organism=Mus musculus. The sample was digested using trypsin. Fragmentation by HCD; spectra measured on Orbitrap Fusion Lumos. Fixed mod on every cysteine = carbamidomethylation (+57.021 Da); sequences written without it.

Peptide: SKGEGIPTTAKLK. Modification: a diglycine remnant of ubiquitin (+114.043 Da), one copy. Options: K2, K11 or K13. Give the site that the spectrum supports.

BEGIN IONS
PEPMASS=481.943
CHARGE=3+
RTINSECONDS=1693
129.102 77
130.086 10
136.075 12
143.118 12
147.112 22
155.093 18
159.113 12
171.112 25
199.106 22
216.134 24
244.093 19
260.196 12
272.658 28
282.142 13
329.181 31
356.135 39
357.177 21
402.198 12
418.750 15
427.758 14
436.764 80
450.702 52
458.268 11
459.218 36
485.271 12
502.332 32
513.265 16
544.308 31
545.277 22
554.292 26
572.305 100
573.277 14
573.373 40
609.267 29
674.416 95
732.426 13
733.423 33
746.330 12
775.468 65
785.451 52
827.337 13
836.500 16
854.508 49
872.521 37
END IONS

y1 at 147.112 and y2 at 260.196: consistent with K11, not with K13. Agreement with y7++ at 436.764, b6 at 572.305 and y5 at 674.416 is found for K11 but not for K2. Localized to K11: SKGEGIPTTAK[GG]LK.

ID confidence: 99%
Fragment assignments:
572.305: b6
674.416: y5
436.764: y7++
129.102: y1-H2O
775.468: y6
854.508: y7-H2O
573.373: y4
872.521: y7
459.218: b5
502.332: y3
544.308: a6
554.292: b6-H2O
171.112: internal-GI
216.134: b2
147.112: y1
199.106: b2-NH3
357.177: internal-GEGI
244.093: internal-GEG
427.758: y7-H2O++
143.118: internal-GI-CO
402.198: b4
260.196: y2
130.086: y1-NH3